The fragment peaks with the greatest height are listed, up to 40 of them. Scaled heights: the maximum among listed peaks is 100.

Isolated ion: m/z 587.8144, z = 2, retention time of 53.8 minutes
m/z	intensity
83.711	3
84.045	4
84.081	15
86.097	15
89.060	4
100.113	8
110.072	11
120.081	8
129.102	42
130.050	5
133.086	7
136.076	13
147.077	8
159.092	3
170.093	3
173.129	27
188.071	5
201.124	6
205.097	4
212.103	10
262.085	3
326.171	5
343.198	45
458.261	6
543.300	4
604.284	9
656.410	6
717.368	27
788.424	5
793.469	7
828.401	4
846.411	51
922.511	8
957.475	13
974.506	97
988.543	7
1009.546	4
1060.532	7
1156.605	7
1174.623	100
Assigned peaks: imm(E-H2O) = 84.045; imm(K-NH3) = 84.081; imm(L/I) = 86.097; imm(W) = 159.092; a2 = 173.129; b2 = 201.124; y1 = 205.097; b6²⁺ = 343.198; b4 = 458.261; y4 = 604.284; y5 = 717.368; y6-H2O = 828.401; y6 = 846.411; y7-NH3 = 957.475; y7 = 974.506; prec = 1174.623
Putative IDs:
  SIKELNERW, 0.99
Modifications: none; Elemental formula: C52H83N15O16; Monoisotopic mass: 1173.6142 Da; Matched intensity: 69%; From protein: Spectrin alpha chain, non-erythrocytic 1 (SPTAN1, Q13813); Protein positions: 1207-1215; Taxon: Homo sapiens; Measured neutral mass: 1173.614 Da; Order taken from the database: S1-I2, E7-R8

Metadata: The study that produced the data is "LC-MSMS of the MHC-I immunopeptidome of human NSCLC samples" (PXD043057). The sample under study is from Homo sapiens. Conditions of this sample: material: lung tumor tissue; clinical group: non-small cell lung carcinoma; extract: MHC class I immunoprecipitation (W6/32), eluted peptides. Peptides analyzed as is, no protease digest. Spectra were acquired on orbitrap.